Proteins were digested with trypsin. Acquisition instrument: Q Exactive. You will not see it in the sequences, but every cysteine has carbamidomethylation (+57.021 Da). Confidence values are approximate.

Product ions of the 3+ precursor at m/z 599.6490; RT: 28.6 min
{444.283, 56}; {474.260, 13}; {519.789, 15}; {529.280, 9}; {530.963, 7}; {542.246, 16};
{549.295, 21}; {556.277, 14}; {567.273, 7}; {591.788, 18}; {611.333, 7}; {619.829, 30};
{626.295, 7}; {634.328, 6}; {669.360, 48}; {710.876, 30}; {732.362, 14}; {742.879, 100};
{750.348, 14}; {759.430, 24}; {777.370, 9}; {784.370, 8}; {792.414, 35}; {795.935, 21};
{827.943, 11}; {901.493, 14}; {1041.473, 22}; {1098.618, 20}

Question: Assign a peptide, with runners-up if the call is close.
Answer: AAAVM(ox)VAEHEQSLPLSK
How sure: very high, 99%

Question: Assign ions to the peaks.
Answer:
y4 444.283
y9++ 519.789
y11++ 619.829
y12++ 669.360
y13-CH4SO++ 710.876
y13++ 742.879
y14++ 792.414
y15-CH4SO++ 795.935
y15++ 827.943
y8 901.493